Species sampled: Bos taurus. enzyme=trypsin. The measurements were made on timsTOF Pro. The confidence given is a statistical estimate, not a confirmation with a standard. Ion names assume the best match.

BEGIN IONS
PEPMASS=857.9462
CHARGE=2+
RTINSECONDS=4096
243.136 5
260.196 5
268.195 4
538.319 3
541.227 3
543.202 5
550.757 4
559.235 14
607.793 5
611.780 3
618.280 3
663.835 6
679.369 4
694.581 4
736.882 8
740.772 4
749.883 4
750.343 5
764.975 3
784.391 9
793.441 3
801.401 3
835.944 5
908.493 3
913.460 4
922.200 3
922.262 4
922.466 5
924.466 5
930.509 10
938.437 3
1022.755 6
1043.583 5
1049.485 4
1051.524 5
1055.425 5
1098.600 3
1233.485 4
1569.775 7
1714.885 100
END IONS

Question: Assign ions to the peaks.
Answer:
260.196	y2
793.441	y6
930.509	y7
1043.583	y8
679.369	y11++
736.882	y12++
801.401	y13++
243.136	b2
559.235	b5
922.466	b8
663.835	b11++
913.460	y7-NH3
541.227	b5-H2O
1714.885	prec

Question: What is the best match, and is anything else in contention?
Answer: IEDNSLLHQYLEIK (almost certain, 99%)

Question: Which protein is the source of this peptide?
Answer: Glomulin, FKBP associated protein (GLMN, E1BA27), residues 347 to 360.